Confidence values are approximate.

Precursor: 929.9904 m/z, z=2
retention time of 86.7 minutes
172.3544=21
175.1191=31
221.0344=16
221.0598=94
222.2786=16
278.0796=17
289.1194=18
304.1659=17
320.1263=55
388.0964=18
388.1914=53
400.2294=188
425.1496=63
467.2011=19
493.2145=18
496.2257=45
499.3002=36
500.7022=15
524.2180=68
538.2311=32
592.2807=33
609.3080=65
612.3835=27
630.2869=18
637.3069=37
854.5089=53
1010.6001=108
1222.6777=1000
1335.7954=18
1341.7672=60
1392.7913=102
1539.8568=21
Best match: GM(diox)VFGIPDGVLELVPQR (probable, 90%)
Mods: dioxidation on M2; Mass error: +0.2 ppm; Intensity explained: 82%; Backbone bonds with an ion: 11 of 16; Protein match: Basement membrane-specific heparan sulfate proteoglycan core protein (HSPG2, P98160); Observed mass: 1857.966 Da; Order not fixed by the main ion series: G1-M2, P7-D8, G9-V10, L11-E12, P15-Q16
Peak labels:
1222.6777 y11+
400.2294 y3+
1010.6001 y9+
1392.7913 y13+
221.0598 b2+
524.2180 b5+
609.3080 a6+
320.1263 b3+
854.5089 y7+
496.2257 a5+
637.3069 b6+
499.3002 y4+
175.1191 y1+
612.3835 y5+
1539.8568 y14+
467.2011 b4+
304.1659 int(VFG)

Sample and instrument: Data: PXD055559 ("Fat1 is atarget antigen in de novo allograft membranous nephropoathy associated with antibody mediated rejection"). The origin of the sample is Homo sapiens. Recorded for this sample: material: kidney allograft glomeruli (laser-microdissected, FFPE). The digestion used trypsin. Spectrometer: Q Exactive.